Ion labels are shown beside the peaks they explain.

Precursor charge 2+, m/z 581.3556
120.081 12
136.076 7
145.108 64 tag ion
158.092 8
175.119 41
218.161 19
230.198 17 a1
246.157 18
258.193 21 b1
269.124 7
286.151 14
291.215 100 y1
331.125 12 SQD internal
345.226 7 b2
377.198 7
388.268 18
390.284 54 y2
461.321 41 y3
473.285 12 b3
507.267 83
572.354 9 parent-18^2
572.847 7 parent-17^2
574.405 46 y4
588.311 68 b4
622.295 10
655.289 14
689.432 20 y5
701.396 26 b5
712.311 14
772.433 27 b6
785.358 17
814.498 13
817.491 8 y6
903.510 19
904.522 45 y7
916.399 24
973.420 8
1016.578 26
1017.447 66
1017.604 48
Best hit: (+144.10)-LSQDLAVK(+144.10)
Confidence: 0.99
Modifications: an iTRAQ 4-plex tag on the N-terminus and an iTRAQ 4-plex tag on K8
Residues whose order the peaks leave open: none

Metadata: The sample was sourced from Mus musculus. Proteins were cut into peptides with trypsin. The spectra were recorded on Q Exactive.